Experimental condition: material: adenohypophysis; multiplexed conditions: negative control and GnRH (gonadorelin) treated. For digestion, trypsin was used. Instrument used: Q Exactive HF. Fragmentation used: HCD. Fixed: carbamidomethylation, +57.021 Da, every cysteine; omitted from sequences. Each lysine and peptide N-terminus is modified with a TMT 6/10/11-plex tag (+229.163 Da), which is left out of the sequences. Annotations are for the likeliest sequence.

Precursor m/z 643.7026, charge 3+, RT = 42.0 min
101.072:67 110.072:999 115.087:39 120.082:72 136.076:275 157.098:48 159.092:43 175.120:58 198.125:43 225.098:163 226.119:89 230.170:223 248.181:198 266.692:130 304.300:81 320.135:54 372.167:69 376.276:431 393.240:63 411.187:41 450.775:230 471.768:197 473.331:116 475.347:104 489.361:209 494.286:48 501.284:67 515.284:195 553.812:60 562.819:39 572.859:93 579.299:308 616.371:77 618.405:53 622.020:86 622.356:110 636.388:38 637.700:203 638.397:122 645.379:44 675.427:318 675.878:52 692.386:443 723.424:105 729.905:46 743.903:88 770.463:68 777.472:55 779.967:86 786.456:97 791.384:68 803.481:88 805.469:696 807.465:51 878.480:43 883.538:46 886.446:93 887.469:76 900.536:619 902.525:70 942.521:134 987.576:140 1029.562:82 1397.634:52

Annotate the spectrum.
376.276 y(1) +K | 489.361 y(2) +L | 618.405 y(3) +E | 675.427 y(4) +G | 803.481 y(5) +Q | 900.536 y(6) +P | 450.775 y(6)++ | 987.576 y(7) +S | 494.286 y(7)++ | 562.819 y(8)++ +H | 579.299 b(3) +SFD | 692.386 b(4) +L | 805.469 b(5) +I | 942.521 b(6) +H | 471.768 b(6)++ | 1029.562 b(7) +S | 515.284 b(7)++ | 786.456 y(5)-NH3 | 393.240 y(5)-H2O++ | 553.812 y(8)-H2O++ | 777.472 a(5) | 637.700 prec-H2O+++ | 198.125 internal PQ-CO | 225.098 internal HS | 226.119 internal PQ | 101.072 immonium Q | 110.072 immonium H | 120.082 immonium F | 230.170 intact tag

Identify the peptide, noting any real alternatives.
- SFDLIHSPQGELK (prob. 99%)

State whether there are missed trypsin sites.
No missed sites.